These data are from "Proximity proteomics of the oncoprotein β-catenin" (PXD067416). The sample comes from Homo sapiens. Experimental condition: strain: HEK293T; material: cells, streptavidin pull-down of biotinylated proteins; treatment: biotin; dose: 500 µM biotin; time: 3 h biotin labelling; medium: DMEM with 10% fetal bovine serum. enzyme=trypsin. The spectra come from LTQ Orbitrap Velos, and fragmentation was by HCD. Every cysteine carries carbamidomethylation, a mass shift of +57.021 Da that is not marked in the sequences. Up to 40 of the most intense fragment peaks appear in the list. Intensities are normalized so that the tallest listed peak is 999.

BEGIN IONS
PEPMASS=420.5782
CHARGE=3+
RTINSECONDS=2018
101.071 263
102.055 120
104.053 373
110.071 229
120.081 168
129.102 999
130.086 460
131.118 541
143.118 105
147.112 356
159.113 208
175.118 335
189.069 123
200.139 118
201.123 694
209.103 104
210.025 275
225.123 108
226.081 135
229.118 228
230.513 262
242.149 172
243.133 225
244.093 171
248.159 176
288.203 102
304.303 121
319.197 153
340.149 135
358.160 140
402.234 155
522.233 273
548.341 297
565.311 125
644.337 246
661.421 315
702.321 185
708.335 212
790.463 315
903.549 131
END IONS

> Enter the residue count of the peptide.
Peptide length = 11 residues.

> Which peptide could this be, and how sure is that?
- LQDLELKTATK - 99%

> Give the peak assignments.
101.071 is Q immonium | 102.055 is E immonium | 129.102 is y1-18 | 130.086 is y1-17 | 147.112 is y1 | 225.123 is b2-17 | 242.149 is b2 | 248.159 is y2 | 319.197 is y3 | 340.149 is b3-17 | 358.160 is internal DLE | 402.234 is y4-18 | 548.341 is y5 | 565.311 is y10-17^2 | 661.421 is y6 | 790.463 is y7 | 903.549 is y8

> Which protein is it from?
Vigilin (HDLBP, Q00341), residues 173 to 183.

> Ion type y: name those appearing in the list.
y1, y2, y3, y5, y6, y7 and y8.

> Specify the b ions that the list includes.
b2.

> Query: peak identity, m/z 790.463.
mz=790.463; ion=y7; description=the last 7 residues (ELKTATK), charge 1+